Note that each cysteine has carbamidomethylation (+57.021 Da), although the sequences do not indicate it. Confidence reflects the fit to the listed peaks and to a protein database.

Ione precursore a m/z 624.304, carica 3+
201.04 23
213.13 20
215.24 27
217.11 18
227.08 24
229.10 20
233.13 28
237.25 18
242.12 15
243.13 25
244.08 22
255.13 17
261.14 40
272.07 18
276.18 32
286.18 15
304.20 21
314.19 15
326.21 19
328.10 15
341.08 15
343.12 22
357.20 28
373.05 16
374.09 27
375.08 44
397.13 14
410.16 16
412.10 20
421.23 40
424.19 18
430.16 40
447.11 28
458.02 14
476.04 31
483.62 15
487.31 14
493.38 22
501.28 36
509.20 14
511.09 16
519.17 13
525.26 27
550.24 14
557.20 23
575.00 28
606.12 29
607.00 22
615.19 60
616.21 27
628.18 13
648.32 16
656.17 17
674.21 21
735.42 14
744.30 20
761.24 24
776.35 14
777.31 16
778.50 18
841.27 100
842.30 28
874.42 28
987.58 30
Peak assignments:
| m/z | ion |
|---|---|
| 272.07 | y2 +PR |
| 343.12 | y3 +A |
| 430.16 | y4 +S |
| 501.28 | y5 +A |
| 615.19 | y6 +N |
| 744.30 | y7 +E |
| 841.27 | y8 +P |
| 421.23 | y8 2+ |
| 201.04 | b2 +SL |
| 476.04 | b4 +CD |
| 674.21 | b6 +VV |
| 458.02 | b4-H2O |
| 656.17 | b6-H2O |
| 412.10 | y4-H2O or y8-H2O 2+ |
| 616.21 | y6 isotope |
| 842.30 | y8 isotope |
Match: SLCDVVLDQPENASAPR
Confidence: 99%
Close rivals: -
Cleavages seen: 10 of 16
Species: Bacillus subtilis
Neutral mass: 1869.890 Da

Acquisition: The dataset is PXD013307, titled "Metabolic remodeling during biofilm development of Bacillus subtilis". Sample from Bacillus subtilis subsp. subtilis NCIB 3610 = ATCC 6051 = DSM 10. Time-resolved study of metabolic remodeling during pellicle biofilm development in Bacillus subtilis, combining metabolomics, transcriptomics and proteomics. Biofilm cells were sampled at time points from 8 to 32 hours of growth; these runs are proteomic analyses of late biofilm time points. Conditions of this sample: strain: NCIB 3610; material: pellicle biofilm cells; time: 32 h. Protein digestion was performed with trypsin. The peptide ions were fragmented by HCD. The fragment scans are low resolution (about ±0.5 m/z).